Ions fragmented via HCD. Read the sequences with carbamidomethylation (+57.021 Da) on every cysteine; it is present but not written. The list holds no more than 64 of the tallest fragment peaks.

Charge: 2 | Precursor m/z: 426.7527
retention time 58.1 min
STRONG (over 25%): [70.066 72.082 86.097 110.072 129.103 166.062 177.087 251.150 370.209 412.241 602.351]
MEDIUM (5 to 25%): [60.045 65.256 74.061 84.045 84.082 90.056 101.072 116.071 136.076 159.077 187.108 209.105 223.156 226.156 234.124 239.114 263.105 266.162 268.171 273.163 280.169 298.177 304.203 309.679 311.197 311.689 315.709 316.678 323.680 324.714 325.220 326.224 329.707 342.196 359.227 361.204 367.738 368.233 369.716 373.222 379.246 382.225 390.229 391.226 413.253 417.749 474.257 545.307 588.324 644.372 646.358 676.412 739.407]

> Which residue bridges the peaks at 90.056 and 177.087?
Delta = 87.031; match: serine (S) (residue mass 87.032).

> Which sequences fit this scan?
IHKPTVSA - high

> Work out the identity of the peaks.
60.05 S immonium | 70.07 P immonium | 72.08 V immonium | 74.06 T immonium | 84.08 K-NH3 immonium | 86.10 L/I immonium | 90.06 y1 | 110.07 H immonium | 159.08 y2-H2O | 177.09 y2 | 187.11 int(VS) | 223.16 a2 | 226.16 int(KP) | 251.15 b2 | 266.16 int(HK) | 280.17 b5-H2O++ | 298.18 int(PTV) | 329.71 b6-H2O++ | 361.20 y7-H2O++ | 370.21 y7++ | 373.22 b7-H2O++ | 379.25 b3 | 382.23 b7++ | 417.75 parent-H2O++ | 474.26 y5 | 602.35 y6 | 676.41 b6 | 739.41 y7

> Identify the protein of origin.
Kelch repeat and BTB domain-containing protein 6 (KBTBD6, Q86V97), residues 25 to 32.

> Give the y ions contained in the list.
y1, y2, y5, y6 and y7.